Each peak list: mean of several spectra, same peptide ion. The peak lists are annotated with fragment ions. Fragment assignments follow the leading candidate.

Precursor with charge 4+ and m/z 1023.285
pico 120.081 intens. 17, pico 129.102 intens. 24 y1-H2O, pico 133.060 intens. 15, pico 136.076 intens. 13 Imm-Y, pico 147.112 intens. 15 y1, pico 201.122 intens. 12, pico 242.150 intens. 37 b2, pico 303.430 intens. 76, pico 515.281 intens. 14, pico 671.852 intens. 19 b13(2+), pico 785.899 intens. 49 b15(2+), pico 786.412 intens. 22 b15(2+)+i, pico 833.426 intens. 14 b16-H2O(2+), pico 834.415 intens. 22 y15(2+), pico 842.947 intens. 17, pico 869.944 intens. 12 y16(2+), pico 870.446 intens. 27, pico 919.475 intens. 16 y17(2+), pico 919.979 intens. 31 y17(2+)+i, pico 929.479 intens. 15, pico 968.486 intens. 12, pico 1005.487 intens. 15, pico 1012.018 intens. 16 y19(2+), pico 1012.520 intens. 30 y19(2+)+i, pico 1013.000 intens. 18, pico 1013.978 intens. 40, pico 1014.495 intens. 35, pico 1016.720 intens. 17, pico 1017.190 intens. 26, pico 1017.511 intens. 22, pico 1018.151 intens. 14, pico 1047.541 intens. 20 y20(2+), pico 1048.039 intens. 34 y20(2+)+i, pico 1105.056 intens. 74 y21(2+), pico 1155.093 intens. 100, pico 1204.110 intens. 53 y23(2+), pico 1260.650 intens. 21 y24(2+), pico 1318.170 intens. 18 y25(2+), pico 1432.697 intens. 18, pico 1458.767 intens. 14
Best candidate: IQTAVKSVANSQDIDLVVDANAVAYNSSDVKDITADVLK
Confidence in the match: favoured
Other possibilities: IQTAVKSVANSQDIDLVVN[Deamidated]ANAVAYNSSDVKDITADVLK - outside chance

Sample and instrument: Taxonomy: Escherichia coli. Fragmentation: HCD.